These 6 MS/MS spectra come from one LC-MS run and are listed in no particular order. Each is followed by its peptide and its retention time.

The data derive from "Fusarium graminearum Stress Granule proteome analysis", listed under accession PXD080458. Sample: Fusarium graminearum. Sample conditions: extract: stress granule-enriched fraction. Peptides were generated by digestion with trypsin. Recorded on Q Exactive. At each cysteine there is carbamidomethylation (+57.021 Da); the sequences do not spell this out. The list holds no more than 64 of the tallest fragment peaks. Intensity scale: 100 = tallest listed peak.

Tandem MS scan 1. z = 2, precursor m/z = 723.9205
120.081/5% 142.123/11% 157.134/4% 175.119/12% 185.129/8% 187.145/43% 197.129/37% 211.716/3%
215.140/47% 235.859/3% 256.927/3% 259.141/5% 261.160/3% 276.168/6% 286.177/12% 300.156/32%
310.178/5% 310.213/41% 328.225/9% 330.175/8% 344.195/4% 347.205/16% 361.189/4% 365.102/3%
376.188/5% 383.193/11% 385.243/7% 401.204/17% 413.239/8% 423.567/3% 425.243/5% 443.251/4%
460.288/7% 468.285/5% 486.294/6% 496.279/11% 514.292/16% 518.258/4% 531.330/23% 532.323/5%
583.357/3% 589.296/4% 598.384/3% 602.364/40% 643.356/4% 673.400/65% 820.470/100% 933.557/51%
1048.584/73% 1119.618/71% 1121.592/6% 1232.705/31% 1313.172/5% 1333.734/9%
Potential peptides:
1) ITLADLFAAAIATR [99%]
Explained peaks: 820.470 -> y_8 | 1048.584 -> y_10 | 1119.618 -> y_11 | 673.400 -> y_7 | 933.557 -> y_9 | 215.140 -> b_2 | 187.145 -> a_2 | 310.213 -> b_3-H2O | 602.364 -> y_6 | 197.129 -> b_2-H2O | 300.156 -> int LAD | 1232.705 -> y_12 | 531.330 -> y_5 | 401.204 -> int TLAD | 347.205 -> y_3 | 514.292 -> b_5 | 175.119 -> y_1 | 286.177 -> int TLA | 496.279 -> b_5-H2O | 328.225 -> b_3 | 413.239 -> int LADL | 185.129 -> int LA | 330.175 -> y_3-NH3 | 460.288 -> y_4 | 486.294 -> a_5 | 276.168 -> y_2 | 259.141 -> y_2-NH3 | 120.081 -> F immonium | 376.188 -> int DLF | 157.134 -> int LA-CO | 361.189 -> int FAAA | 261.160 -> int LF
Elution time: 77.4 minutes

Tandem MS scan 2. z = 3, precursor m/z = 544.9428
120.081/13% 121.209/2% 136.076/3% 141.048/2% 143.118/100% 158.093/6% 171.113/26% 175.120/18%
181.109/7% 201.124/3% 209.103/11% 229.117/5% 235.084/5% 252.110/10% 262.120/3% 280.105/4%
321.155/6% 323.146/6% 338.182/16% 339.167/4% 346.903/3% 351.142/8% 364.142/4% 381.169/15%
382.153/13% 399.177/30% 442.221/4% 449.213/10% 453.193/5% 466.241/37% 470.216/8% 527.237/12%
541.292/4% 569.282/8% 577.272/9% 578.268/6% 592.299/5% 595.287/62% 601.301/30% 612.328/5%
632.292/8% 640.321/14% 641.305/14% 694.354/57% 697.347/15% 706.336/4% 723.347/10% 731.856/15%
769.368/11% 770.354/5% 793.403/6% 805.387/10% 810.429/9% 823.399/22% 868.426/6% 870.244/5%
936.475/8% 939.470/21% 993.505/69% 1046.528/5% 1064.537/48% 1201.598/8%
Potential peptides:
1) AVFNHAGLEVEQYR [99%]
Explained peaks: 143.118 -> a_2 | 993.505 -> y_8 | 595.287 -> y_4 | 694.354 -> y_5 | 1064.537 -> y_9 | 466.241 -> y_3 | 601.301 -> y_10²⁺ | 399.177 -> int FNH | 171.113 -> b_2 | 823.399 -> y_6 | 939.470 -> b_9 | 175.120 -> y_1 | 338.182 -> y_2 | 697.347 -> b_7 | 731.856 -> y_12²⁺ | 640.321 -> b_6 | 120.081 -> F immonium | 209.103 -> int HA | 723.347 -> y_12-NH3²⁺ | 449.213 -> y_3-NH3 | 805.387 -> y_6-H2O | 252.110 -> int NH | 577.272 -> y_4-H2O | 810.429 -> b_8 | 470.216 -> int FNHA | 569.282 -> b_5 | 1201.598 -> y_10 | 936.475 -> y_7 | 181.109 -> int HA-CO | 158.093 -> y_1-NH3 | 321.155 -> y_2-NH3 | 323.146 -> int NHA | 793.403 -> b_8-NH3 | 612.328 -> a_6 | 1046.528 -> y_9-H2O | 592.299 -> y_10-H2O²⁺ | 229.117 -> int EV | 541.292 -> a_5 | 339.167 -> y_5-NH3²⁺ | 201.124 -> int EV-CO | 262.120 -> int FN | 136.076 -> Y immonium
Elution time: 35.6 minutes

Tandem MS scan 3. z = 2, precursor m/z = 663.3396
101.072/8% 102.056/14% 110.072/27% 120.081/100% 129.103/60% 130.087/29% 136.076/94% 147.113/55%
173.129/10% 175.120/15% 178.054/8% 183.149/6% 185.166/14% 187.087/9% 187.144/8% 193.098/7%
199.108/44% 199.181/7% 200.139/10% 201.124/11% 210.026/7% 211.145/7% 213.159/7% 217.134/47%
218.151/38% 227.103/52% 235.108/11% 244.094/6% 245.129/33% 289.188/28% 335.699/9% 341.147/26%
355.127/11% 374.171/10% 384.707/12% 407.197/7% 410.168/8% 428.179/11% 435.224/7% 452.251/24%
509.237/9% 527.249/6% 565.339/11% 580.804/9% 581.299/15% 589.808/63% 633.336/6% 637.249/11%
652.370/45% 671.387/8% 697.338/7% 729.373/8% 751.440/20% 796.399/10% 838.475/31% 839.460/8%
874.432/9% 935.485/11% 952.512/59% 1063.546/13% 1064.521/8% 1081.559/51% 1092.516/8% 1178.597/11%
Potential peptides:
1) FPENSVSLYAAK [99%]
Explained peaks: 120.081 -> F immonium | 136.076 -> Y immonium | 589.808 -> y_11²⁺ | 129.103 -> y_1-H2O | 952.512 -> y_9 | 147.113 -> y_1 | 227.103 -> int PE | 1081.559 -> y_10 | 217.134 -> a_2 | 652.370 -> y_6 | 199.108 -> int PE-CO | 218.151 -> y_2 | 245.129 -> b_2 | 838.475 -> y_8 | 130.087 -> y_1-NH3 | 289.188 -> y_3 | 341.147 -> int PEN | 452.251 -> y_4 | 751.440 -> y_7 | 581.299 -> y_11-NH3²⁺ | 102.056 -> E immonium | 1063.546 -> y_10-H2O | 201.124 -> y_2-NH3 | 428.179 -> int PENS | 235.108 -> int YA | 935.485 -> y_9-NH3 | 565.339 -> y_5 | 1178.597 -> y_11 | 374.171 -> b_3 | 200.139 -> y_2-H2O | 874.432 -> b_8 | 580.804 -> y_11-H2O²⁺ | 1064.521 -> y_10-NH3 | 435.224 -> y_4-NH3 | 527.249 -> int PENSV | 244.094 -> int EN
Elution time: 38.6 minutes

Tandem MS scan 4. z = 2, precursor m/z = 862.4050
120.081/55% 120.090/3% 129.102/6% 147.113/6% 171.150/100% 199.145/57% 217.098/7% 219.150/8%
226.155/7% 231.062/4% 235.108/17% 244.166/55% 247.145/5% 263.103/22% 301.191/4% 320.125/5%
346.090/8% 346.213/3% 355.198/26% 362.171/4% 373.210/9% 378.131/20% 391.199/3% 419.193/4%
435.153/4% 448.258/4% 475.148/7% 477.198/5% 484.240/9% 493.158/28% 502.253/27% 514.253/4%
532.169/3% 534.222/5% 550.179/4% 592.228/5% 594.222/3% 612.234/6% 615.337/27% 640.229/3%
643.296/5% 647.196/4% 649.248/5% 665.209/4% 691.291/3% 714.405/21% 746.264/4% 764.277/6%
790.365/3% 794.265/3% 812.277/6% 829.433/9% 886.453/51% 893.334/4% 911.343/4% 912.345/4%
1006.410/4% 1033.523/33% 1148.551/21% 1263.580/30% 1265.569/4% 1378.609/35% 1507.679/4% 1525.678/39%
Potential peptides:
1) VVFDDDFGDVIEEPK [99%]
Explained peaks: 171.150 -> a_2 | 199.145 -> b_2 | 244.166 -> y_2 | 120.081 -> F immonium | 886.453 -> y_8 | 1525.678 -> y_13 | 1378.609 -> y_12 | 1033.523 -> y_9 | 1263.580 -> y_11 | 493.158 -> int FDDD | 502.253 -> y_4 | 615.337 -> y_5 | 355.198 -> y_3-H2O | 263.103 -> int FD | 1148.551 -> y_10 | 714.405 -> y_6 | 378.131 -> int FDD | 235.108 -> int FD-CO | 829.433 -> y_7 | 373.210 -> y_3 | 484.240 -> y_4-H2O | 219.150 -> int VF-CO | 346.090 -> int DDD | 226.155 -> y_2-H2O | 129.102 -> y_1-H2O | 147.113 -> y_1 | 320.125 -> int DFG | 477.198 -> int VFDD | 247.145 -> int VF | 231.062 -> int DD | 419.193 -> int FGDV | 362.171 -> int VFD | 435.153 -> int DDFG | 691.291 -> b_6 | 346.213 -> b_3
Elution time: 52.2 minutes

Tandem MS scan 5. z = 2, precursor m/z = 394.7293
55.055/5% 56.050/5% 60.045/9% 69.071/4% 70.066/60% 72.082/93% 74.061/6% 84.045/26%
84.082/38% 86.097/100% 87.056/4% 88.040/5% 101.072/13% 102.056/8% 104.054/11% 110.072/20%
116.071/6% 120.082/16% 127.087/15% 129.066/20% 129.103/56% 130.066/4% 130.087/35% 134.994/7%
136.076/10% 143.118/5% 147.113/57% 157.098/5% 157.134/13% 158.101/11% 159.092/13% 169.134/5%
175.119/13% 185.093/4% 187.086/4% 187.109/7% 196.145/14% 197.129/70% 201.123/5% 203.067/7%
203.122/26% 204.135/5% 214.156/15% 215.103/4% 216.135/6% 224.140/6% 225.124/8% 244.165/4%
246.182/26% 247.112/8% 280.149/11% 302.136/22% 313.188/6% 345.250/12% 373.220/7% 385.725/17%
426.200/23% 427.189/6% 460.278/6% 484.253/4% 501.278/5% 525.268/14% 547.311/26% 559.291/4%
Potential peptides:
1) QISDVVK [99%]
Explained peaks: 86.097 -> L/I immonium | 72.082 -> V immonium | 147.113 -> y_1 | 129.103 -> y_1-H2O | 84.082 -> K-NH3 immonium | 130.087 -> y_1-NH3 | 84.045 -> Q-NH3 immonium | 246.182 -> y_2 | 547.311 -> y_5 | 426.200 -> b_4-H2O | 302.136 -> int SDV | 385.725 -> precursor-H2O²⁺ | 214.156 -> a_2 | 525.268 -> b_5-H2O | 101.072 -> a_1 | 345.250 -> y_3 | 60.045 -> S immonium | 225.124 -> b_2-NH3 | 203.067 -> int SD | 187.109 -> int DV-CO | 460.278 -> y_4 | 224.140 -> b_2-H2O | 88.040 -> D immonium | 201.123 -> int IS | 215.103 -> int DV
Elution time: 21.8 minutes

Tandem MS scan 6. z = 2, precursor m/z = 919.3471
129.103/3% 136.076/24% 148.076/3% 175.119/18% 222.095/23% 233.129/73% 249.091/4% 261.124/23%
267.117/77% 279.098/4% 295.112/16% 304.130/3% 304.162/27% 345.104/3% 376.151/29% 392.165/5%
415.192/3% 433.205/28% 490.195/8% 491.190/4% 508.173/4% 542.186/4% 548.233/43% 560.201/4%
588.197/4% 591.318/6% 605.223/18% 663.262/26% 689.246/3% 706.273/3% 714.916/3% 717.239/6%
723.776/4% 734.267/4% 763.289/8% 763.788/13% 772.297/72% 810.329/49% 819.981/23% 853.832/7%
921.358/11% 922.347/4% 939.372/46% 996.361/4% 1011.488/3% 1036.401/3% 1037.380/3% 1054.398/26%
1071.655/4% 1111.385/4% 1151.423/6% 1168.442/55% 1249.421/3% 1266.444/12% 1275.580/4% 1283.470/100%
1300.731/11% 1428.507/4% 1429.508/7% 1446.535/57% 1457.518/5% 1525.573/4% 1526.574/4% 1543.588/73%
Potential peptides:
1) MYPYDNDEFDDEER [99%]
Explained peaks: 1283.470 -> y_10 | 267.117 -> a_2 | 233.129 -> int YP-CO | 1543.588 -> y_12 | 772.297 -> y_12²⁺ | 1446.535 -> y_11 | 1168.442 -> y_9 | 810.329 -> y_6 | 939.372 -> y_7 | 548.233 -> y_4 | 376.151 -> int PYD | 433.205 -> y_3 | 304.162 -> y_2 | 663.262 -> y_5 | 1054.398 -> y_8 | 136.076 -> Y immonium | 261.124 -> int YP | 605.223 -> int PYDND | 175.119 -> y_1 | 295.112 -> b_2 | 763.788 -> y_12-NH3²⁺ | 1266.444 -> y_10-NH3 | 921.358 -> y_7-H2O | 490.195 -> int PYDN | 763.289 -> y_12-H2O²⁺ | 853.832 -> y_13²⁺ | 1429.508 -> y_11-NH3 | 1151.423 -> y_9-NH3 | 392.165 -> b_3 | 723.776 -> y_11²⁺ | 734.267 -> int PYDNDE | 922.347 -> y_7-NH3 | 1526.574 -> y_12-NH3 | 1525.573 -> y_12-H2O | 279.098 -> int YD | 508.173 -> int YDND | 415.192 -> y_3-H2O | 1037.380 -> y_8-NH3 | 345.104 -> int DND
Elution time: 36.7 minutes